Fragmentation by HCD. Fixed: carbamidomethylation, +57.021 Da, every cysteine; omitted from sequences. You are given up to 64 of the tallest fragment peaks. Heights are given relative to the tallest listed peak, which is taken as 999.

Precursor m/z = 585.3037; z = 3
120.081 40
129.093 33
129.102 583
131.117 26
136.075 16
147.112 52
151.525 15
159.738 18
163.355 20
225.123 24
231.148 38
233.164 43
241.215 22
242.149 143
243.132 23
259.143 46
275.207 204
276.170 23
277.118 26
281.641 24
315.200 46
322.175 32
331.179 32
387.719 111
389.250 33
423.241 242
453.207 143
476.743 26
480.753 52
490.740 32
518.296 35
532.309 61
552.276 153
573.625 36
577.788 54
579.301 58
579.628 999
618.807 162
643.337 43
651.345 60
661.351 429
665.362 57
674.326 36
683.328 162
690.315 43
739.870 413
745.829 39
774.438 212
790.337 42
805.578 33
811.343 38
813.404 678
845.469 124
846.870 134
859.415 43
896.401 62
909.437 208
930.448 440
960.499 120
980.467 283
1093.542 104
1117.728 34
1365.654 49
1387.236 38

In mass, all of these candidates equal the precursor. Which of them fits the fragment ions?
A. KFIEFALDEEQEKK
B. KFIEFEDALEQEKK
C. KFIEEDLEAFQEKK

Best fit: B

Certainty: 0.99
Peak annotations: 120.08: imm F; 129.10: y1-H2O; 147.11: y1; 225.12: internal-IE-H2O; 243.13: internal-IE; 259.14: b2-NH3; 275.21: y2; 276.17: b2; 277.12: internal-EF; 322.18: y5-H2O^2+; 331.18: y5^2+; 387.72: y6^2+; 389.25: b3; 423.24: y7^2+; 480.75: y8^2+; 490.74: b8^2+; 518.30: b4; 532.31: y4; 579.30: prec-H2O^3+; 579.63: prec-NH3^3+; 618.81: y10^2+; 643.34: y5-H2O; 661.35: y5; 665.36: b5; 674.33: y11-H2O^2+; 683.33: y11^2+; 739.87: y12^2+; 774.44: y6; 813.40: y13^2+; 845.47: y7; 909.44: b7; 960.50: y8; 980.47: b8; 1093.54: b9; 1365.65: y11